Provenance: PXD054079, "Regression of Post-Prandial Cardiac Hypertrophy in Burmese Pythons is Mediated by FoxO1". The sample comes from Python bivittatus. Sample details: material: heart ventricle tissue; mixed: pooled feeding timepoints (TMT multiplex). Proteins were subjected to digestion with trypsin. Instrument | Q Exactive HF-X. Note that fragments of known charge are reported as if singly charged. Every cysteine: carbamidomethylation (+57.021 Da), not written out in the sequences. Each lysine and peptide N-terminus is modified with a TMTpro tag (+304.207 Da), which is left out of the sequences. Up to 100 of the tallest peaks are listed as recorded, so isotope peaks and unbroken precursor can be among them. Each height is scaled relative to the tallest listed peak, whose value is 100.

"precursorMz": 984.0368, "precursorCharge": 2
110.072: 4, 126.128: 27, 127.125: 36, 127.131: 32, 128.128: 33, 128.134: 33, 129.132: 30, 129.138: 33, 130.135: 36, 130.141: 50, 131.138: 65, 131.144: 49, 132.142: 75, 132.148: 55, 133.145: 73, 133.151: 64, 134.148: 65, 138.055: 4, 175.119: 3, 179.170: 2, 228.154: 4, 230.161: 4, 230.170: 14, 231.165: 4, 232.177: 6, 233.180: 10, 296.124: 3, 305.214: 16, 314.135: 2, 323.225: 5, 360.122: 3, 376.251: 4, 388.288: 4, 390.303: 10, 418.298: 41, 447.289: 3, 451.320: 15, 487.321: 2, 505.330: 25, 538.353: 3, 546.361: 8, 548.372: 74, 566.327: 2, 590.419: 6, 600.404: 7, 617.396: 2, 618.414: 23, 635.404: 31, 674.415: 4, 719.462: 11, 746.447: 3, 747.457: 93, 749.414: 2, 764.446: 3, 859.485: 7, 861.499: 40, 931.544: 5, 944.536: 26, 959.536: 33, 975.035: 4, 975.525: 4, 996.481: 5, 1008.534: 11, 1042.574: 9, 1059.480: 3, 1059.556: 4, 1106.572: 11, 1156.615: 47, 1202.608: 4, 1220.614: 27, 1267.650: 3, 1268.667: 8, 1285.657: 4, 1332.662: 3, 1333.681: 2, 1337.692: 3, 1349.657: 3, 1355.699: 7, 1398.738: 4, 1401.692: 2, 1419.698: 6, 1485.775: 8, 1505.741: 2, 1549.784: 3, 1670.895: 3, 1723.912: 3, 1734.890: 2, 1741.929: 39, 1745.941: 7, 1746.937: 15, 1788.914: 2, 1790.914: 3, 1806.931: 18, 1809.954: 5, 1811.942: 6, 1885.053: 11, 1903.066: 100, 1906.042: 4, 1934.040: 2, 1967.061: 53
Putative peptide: LSLEPDM(ox)PESPK
Confidence: 0.99
Molecular formula: C74[13C]14H145N15[15N]4O28S
Calculated mass: 1966.0578 Da
Intensity explained: 81%
Backbone bonds with an ion: 10 of 11
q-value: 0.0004
From protein: von Willebrand factor A domain-containing protein 8 (VWA8, A0A9F2NQF7)
Organism: Python bivittatus
Residues whose order the peaks leave open: P5-D6
Fragment assignments: 451.320 -> y1, 548.372 -> y2, 635.404 -> y3, 764.446 -> y4, 861.499 -> y5, 1008.534 -> y6, 1220.614 -> y8, 1349.657 -> y9, 1549.784 -> y11, 418.298 -> b1, 505.330 -> b2, 618.414 -> b3, 747.457 -> b4, 959.536 -> b6, 1106.572 -> b7, 1332.662 -> b9, 1419.698 -> b10, 617.396 -> y3-18, 944.536 -> y6-64, 1156.615 -> y8-64, 1202.608 -> y8-18, 1285.657 -> y9-64, 1398.738 -> y10-64, 1485.775 -> y11-64, 487.321 -> b2-18, 600.404 -> b3-18, 1042.574 -> b7-64, 1268.667 -> b9-64, 1355.699 -> b10-64, 1401.692 -> b10-18, 390.303 -> a1, 590.419 -> a3, 719.462 -> a4, 931.544 -> a6, 975.035 -> precursor-18^2, 975.525 -> precursor-17^2, 1967.061 -> precursor, 296.124 -> int PES-18, 314.135 -> int PES, 360.122 -> int PDM(ox), 305.214 -> whole tag, 126.128 -> tag reporter, 127.125 -> tag reporter, 127.131 -> tag reporter, 128.128 -> tag reporter, 128.134 -> tag reporter, 129.132 -> tag reporter, 129.138 -> tag reporter, 130.135 -> tag reporter, 130.141 -> tag reporter, 131.138 -> tag reporter, 131.144 -> tag reporter, 132.142 -> tag reporter, 132.148 -> tag reporter, 133.145 -> tag reporter, 133.151 -> tag reporter, 134.148 -> tag reporter